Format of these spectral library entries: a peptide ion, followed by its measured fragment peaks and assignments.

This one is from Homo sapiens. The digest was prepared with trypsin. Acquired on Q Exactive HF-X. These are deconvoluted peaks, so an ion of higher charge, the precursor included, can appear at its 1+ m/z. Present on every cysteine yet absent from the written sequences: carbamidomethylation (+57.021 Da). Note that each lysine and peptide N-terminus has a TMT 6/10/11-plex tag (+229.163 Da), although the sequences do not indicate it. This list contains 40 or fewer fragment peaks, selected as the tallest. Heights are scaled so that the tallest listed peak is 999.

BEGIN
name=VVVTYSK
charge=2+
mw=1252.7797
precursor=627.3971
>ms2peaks
110.071; 244
120.081; 50
136.076; 123 "Imm-Y"
173.150; 73
175.119; 78
176.160; 62
186.153; 55
188.160; 76
199.108; 49
227.103; 72
230.171; 999 "tag ion"
248.181; 47
289.208; 96
301.244; 115 "a1"
317.203; 150
329.240; 196 "b1"
342.130; 50
376.277; 234 "y1"
428.308; 140 "b2"
463.309; 59 "y2"
527.377; 65 "b3"
529.284; 82
571.306; 52
658.327; 57
680.370; 123
708.365; 100
727.423; 73 "y4"
729.366; 62
744.368; 135
772.363; 66
804.574; 73
863.013; 55
917.660; 47
925.559; 43 "y6"
963.466; 47
1096.668; 141
1253.800; 185
1563.922; 62
1650.969; 65
1722.990; 98
END
Confidence: strong, 95%

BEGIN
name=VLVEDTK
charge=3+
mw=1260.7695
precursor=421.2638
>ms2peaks
102.055; 228 "Imm-E"
110.072; 103
136.076; 365
144.066; 33
175.119; 36
189.088; 35
199.072; 32
214.163; 41
227.067; 49
230.171; 457 "tag ion"
244.158; 35
287.192; 80
301.244; 175 "a1"
328.255; 33
329.239; 623 "b1"
358.230; 307
358.266; 88 "y1-18"
376.277; 684 "y1"
386.261; 150
402.256; 49
414.329; 90 "a2"
442.324; 999 "b2"
463.309; 272
477.325; 296 "y2"
485.330; 42
487.308; 42
493.298; 78
513.397; 59 "a3"
521.294; 261
528.336; 40
541.392; 331 "b3"
574.342; 128 "y3-18"
577.396; 42
592.352; 166 "y3"
670.436; 55 "b4"
685.368; 67
703.384; 76 "y4-18"
721.395; 32 "y4"
732.447; 41
785.463; 44 "b5"
END
Confidence: very strong, 99%

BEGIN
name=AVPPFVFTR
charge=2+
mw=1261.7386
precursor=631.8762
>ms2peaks
110.071; 155
120.081; 363 "Imm-F"
136.076; 120
158.093; 90 "y1-17"
173.150; 76
175.119; 411 "y1"
186.153; 76
188.160; 68
230.171; 999 "tag ion"
245.129; 90 "int. PF"
248.181; 114
249.169; 201
259.141; 102 "y2-17"
273.213; 329 "a1"
301.208; 929 "b1"
342.182; 164 "int. PPF"
344.197; 92 "int. PFV"
358.230; 56
372.282; 266 "a2"
376.277; 108
400.277; 726 "b2"
406.209; 58 "y3-17"
413.256; 136
441.251; 225 "int. VPPF"
539.340; 80
560.325; 78
588.319; 109 "int. PPFVF"
594.383; 98 "b4"
713.457; 55 "a5"
741.452; 219 "b5"
766.427; 123 "y6"
803.447; 75
840.520; 71 "b6"
846.453; 208 "y7-17"
863.480; 564 "y7"
962.547; 104 "y8"
1033.584; 86
1104.621; 255
1107.630; 505
1262.749; 474 "precursor"
END
Confidence: very strong, 99%

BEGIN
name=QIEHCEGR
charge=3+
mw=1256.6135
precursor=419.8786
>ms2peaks
102.055; 149 "Imm-E"
110.072; 999 "Imm-H"
112.087; 59 "Imm-R-17"
115.087; 39
116.071; 41
133.043; 85 "Imm-C(cam)"
158.093; 107 "y1-17"
175.120; 211 "y1"
215.115; 50 "y2-17"
221.104; 80
222.163; 45
230.171; 175 "tag ion"
232.141; 260 "y2"
247.198; 40
249.099; 39
262.086; 78 "int. CE-28"
290.081; 78 "int. CE"
298.098; 59 "int. HC"
330.235; 152 "a1"
346.210; 52
358.230; 799 "b1"
361.184; 177 "y3"
443.319; 103 "a2"
471.314; 351 "b2"
504.189; 76 "y4-17"
521.215; 527 "y4"
572.362; 96 "a3"
600.357; 394 "b3"
658.275; 306 "y5"
709.422; 45 "a4"
737.417; 83 "b4"
773.530; 50
787.318; 46 "y6"
816.573; 49
844.568; 65
953.631; 49
1099.661; 178
1102.669; 70
1256.787; 194
1257.623; 54 "precursor"
END
Confidence: very strong, 99%